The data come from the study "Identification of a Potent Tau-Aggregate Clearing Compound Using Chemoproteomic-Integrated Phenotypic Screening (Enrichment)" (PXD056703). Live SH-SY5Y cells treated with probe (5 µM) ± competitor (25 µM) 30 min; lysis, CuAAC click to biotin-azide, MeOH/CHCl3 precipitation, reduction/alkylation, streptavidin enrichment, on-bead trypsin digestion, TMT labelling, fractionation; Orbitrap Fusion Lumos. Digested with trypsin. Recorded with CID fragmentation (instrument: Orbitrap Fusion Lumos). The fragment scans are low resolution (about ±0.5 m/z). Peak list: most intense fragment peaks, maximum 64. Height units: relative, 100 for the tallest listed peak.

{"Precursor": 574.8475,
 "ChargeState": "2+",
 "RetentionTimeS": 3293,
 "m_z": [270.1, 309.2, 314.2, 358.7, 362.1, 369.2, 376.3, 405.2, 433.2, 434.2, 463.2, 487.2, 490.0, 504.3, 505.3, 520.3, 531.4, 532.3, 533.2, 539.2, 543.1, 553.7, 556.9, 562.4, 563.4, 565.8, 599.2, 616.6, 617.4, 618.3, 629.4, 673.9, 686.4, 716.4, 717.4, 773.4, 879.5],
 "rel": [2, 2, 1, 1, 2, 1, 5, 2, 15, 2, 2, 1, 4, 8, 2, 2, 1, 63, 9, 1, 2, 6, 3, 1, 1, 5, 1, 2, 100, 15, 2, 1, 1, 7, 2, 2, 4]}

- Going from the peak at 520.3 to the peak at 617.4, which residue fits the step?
  The difference is 97.1, which corresponds to proline (P), residue mass 97.1.

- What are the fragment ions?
  376.3 -> y1 +K(tmt); 520.3 -> y3 +GS; 617.4 -> y4 +P; 716.4 -> y5 +V; 879.5 -> y6 +Y; 490.0 -> y7++ +V; 433.2 -> b4; 532.3 -> b5 +V; 773.4 -> b8 +PGS; 504.3 -> a5; 565.8 -> prec-H2O++; 434.2 -> b4 13C; 533.2 -> b5 13C; 618.3 -> y4 13C; 717.4 -> y5 13C

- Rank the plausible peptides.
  {"VAVYVPGSK(tmt)": "99%"}

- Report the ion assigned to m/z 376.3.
  Ion y1 is the peak at m/z 376.3: the last residue (K), charge 1+.

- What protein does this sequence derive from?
  Eukaryotic translation initiation factor 2A (EIF2A, Q9BY44), residues 184 to 192.